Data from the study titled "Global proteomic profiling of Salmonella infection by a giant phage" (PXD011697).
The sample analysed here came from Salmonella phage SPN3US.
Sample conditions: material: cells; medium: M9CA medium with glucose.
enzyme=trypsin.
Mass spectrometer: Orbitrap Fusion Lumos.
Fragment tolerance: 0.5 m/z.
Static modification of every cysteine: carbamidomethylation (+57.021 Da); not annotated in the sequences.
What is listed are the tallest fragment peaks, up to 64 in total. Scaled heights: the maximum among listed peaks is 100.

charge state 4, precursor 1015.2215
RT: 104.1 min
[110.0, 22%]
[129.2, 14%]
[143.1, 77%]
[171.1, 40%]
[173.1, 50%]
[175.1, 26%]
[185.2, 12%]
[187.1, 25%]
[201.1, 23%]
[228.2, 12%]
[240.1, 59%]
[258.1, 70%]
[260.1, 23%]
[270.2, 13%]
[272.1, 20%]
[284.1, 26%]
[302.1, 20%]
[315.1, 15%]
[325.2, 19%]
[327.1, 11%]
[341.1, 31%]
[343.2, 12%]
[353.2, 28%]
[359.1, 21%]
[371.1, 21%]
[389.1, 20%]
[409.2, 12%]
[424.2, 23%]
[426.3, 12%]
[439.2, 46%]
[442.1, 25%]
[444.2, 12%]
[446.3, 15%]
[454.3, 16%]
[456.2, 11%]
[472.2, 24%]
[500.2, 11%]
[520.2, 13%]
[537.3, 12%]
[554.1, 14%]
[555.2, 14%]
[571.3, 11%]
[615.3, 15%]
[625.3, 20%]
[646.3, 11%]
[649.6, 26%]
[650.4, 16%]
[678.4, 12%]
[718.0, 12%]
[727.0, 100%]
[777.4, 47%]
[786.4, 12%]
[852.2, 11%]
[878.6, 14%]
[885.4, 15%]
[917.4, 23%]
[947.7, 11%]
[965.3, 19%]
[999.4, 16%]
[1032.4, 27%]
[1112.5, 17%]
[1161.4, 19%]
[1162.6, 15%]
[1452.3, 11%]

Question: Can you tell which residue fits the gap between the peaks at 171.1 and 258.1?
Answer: The difference is 87.0, which corresponds to serine (S), residue mass 87.0.

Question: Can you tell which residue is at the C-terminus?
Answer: Residue: arginine (R).

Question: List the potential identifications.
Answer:
1. GISITTSVMQFPYHDCLVNLLDTPGHEDFSEDTYR: 0.99

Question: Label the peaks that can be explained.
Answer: y1 at 175.1; y3 at 439.2; y4 at 554.1; y7 at 917.4; y8 at 1032.4; y9 at 1161.4; y11++ at 678.4; y12++ at 727.0; y13++ at 777.4; y22+++ at 878.6; y24+++ at 965.3; y29+++ at 1162.6; b2 at 171.1; b3 at 258.1; b4 at 371.1; b5 at 472.2; b3-H2O at 240.1; b4-H2O at 353.2; b5-H2O at 454.3; a2 at 143.1; a4 at 343.2; a5 at 444.2; imm(H) at 110.0

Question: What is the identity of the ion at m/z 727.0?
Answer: The ion observed at m/z 727.0 is y12++. It represents the last 12 residues (PGHEDFSEDTYR), charge 2+.

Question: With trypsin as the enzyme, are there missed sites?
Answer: Zero.